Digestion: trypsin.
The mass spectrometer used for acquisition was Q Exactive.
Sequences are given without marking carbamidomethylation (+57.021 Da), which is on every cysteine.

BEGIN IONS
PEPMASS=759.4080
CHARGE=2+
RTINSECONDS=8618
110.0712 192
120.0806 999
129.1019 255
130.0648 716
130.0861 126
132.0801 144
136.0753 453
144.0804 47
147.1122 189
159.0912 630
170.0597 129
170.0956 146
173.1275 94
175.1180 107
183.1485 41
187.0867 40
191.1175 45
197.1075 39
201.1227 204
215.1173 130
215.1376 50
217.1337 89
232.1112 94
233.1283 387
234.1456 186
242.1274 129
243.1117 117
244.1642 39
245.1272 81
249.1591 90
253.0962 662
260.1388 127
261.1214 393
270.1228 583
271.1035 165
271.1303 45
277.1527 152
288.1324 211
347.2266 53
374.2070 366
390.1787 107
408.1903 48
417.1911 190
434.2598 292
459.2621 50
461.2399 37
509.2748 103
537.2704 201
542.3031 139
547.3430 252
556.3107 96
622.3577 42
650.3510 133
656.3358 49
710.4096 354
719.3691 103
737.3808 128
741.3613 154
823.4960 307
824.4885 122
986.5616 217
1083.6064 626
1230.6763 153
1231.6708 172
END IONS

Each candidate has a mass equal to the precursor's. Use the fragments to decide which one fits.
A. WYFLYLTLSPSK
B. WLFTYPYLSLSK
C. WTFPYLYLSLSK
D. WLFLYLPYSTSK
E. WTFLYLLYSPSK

C, namely WTFPYLYLSLSK. b and y ions with a match: 2 for A, 6 for B, 12 for C, 2 for D and 6 for E.

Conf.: almost certain, 99%
Ion assignments:
imm. F: 120.0806
imm. W: 159.0912
y9: 1083.6064
b2-H2O: 270.1228
imm. Y: 136.0753
internal-PY: 261.1214
internal-PY-CO: 233.1283
internal-PYL: 374.2070
y6: 710.4096
y7: 823.4960
y4: 434.2598
y1-H2O: 129.1019
y5: 547.3430
y8: 986.5616
b2: 288.1324
internal-LS: 201.1227
internal-PYLY: 537.2704
b3-H2O: 417.1911
y1: 147.1122
y2: 234.1456
y10 13C: 1231.6708
y10: 1230.6763
internal-YL: 277.1527
y9++: 542.3031
internal-PYLYL: 650.3510
internal-PYLYLS: 737.3808
a2: 260.1388
y1-NH3: 130.0861
internal-LS-CO: 173.1275
internal-YL-CO: 249.1591
internal-FP-CO: 217.1337
internal-FP: 245.1272
y3: 347.2266
internal-FPY: 408.1903